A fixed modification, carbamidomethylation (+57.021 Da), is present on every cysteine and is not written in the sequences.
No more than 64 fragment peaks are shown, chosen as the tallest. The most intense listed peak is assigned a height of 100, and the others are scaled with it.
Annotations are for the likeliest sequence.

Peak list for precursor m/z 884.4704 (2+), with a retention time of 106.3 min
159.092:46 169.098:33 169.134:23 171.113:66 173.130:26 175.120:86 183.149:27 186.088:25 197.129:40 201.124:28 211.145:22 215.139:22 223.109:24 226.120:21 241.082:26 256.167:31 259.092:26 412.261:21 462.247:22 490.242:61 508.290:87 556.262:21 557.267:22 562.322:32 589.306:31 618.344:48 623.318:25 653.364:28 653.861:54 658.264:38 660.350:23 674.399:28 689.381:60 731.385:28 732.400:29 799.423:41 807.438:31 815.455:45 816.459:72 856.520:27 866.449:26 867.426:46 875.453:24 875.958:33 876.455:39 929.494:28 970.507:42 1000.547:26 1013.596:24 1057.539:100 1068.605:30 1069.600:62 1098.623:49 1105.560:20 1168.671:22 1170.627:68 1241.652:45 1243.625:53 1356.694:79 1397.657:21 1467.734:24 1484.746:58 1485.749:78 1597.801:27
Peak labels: 175.120 [y_1], 508.290 [y_4], 623.318 [y_5], 807.438 [y_7], 970.507 [y_8], 1057.539 [y_9], 1170.627 [y_10], 1241.652 [y_11], 1356.694 [y_12], 1484.746 [y_13], 799.423 [y_14++], 171.113 [b_1], 412.261 [b_3], 1467.734 [y_13-NH3], 1243.625 [b_11-NH3], 875.453 [precursor-H2O++], 875.958 [precursor-NH3++], 876.455 [precursor-NH3++ isotope], 1485.749 [y_13 isotope]
Top hit: [Acetyl]-KLQDALSYAIDIGYR - 0.90
Modified residues: acetylation on the N-terminus | Molecular formula: C80H126N20O25 | Theoretical neutral mass: 1766.9203 Da | Share of listed intensity explained: 41% | Bonds covered: 11 of 14 | Residues whose order the peaks leave open: A9-I10, I12-Y14

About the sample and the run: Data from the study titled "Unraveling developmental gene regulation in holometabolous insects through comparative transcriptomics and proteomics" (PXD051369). Species sampled: Bombyx mori. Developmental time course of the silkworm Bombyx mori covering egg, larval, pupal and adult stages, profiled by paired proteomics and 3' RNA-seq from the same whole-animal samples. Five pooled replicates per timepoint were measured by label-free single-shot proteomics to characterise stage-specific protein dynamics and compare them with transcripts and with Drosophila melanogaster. Recorded for this sample: material: whole animal; time: pupa, day 3 post-pupation; stage: pupa. The proteins were cleaved with trypsin. Which instrument and fragmentation? Orbitrap Exploris 480 and HCD.